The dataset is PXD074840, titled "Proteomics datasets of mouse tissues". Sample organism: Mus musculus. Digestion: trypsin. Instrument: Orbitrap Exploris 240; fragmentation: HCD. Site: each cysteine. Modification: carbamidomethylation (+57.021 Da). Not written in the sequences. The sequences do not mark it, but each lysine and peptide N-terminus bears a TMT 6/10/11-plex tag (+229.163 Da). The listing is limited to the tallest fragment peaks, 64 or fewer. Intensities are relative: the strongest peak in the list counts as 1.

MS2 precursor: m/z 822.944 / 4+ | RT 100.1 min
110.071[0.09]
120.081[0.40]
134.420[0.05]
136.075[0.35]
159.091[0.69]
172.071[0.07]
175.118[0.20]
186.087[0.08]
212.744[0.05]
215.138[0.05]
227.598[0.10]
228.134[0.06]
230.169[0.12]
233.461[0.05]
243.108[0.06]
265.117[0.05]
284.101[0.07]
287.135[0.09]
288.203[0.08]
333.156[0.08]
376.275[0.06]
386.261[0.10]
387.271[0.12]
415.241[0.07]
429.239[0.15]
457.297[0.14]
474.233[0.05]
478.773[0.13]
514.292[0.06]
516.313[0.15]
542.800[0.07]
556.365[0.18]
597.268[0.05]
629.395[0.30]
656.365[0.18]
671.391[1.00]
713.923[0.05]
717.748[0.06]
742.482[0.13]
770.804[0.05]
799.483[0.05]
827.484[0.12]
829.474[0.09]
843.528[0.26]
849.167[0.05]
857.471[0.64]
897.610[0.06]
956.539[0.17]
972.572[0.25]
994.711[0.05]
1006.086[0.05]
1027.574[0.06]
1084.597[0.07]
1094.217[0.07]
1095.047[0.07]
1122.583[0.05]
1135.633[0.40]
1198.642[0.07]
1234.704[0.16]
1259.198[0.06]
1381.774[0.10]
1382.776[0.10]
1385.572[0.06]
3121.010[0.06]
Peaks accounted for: 175.12 y1+, 288.20 y2+, 387.27 y3+, 516.31 y4+, 629.40 y5+, 742.48 y6+, 843.53 y7+, 972.57 y8+, 1135.63 y9+, 1234.70 y10+, 1381.77 y11+, 386.26 b2+, 457.30 b3+, 556.37 b4+, 671.39 b5+, 857.47 b6+, 956.54 b7+, 1027.57 b8+, 1084.60 b9+, 1198.64 b10+, 1122.58 y19-H2O++, 829.47 a6+, 172.07 GN internal, 186.09 NA internal, 215.14 TL internal, 228.13 NL internal, 243.11 AGN internal, 287.14 TNA internal, 333.16 NAF internal, 120.08 Imm-F, 136.08 Imm-Y, 159.09 Imm-W, 230.17 whole tag, 1382.78 y11+ isotope
Best hit: GVAVDWVAGNLYFTNAFVYETLIEVIR
Confidence in the match: near certain
Monoisotopic mass: 3287.7433 Da
Intensity explained: 76%
Bonds covered: 20 of 26
Source protein: Low-density lipoprotein receptor-related protein 2 (Lrp2, A2ARV4)
Position in protein: 2150-2176
Taxon: Mus musculus
Precursor neutral mass: 3287.747 Da
Residues whose order the peaks leave open: G1-V2, L11-A16